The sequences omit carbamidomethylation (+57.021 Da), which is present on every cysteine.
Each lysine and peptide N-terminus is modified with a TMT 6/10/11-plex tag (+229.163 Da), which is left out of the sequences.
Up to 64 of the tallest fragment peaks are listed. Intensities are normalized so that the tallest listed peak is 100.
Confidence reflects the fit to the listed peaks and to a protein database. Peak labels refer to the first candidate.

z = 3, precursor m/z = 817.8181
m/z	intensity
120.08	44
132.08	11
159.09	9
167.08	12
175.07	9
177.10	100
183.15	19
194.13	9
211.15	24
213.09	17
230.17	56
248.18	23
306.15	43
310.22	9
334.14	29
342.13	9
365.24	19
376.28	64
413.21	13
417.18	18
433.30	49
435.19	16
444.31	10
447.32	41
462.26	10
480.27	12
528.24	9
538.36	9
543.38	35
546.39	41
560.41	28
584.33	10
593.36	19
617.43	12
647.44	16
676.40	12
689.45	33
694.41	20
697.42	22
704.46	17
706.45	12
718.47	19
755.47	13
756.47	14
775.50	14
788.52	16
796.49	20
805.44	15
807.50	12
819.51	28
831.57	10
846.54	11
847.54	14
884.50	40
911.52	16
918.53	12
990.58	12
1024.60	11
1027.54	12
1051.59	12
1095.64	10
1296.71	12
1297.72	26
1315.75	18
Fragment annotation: 376.28 = y1; 230.17 = tag ion; 433.30 = y2; 546.39 = y3; 884.50 = b6; 543.38 = b3; 704.46 = y5; 775.50 = y6; 413.21 = TVPD internal; 755.47 = b5; 617.43 = y4; 1296.71 = b10; 846.54 = y7; 444.31 = b2; 310.22 = PLV internal; 342.13 = PDE internal
Suggested sequence: LTVPDEPSVEPLVAASALGK
Reliability: 0.99
Other possibilities: n/a
Modifications: only the fixed ones
Cleavages seen: 12 of 19
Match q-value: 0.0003
Precursor neutral mass: 2450.432 Da
Residues the ladder does not order: L1-T2, P4-D5, P7-E10, P11-V13

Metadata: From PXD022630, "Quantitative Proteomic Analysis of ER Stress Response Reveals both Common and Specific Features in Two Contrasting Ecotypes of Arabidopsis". Taxonomy: Arabidopsis thaliana. Conditions of this sample: material: whole seedlings. The protease used was trypsin. Note that the data were acquired on Q Exactive with HCD fragmentation.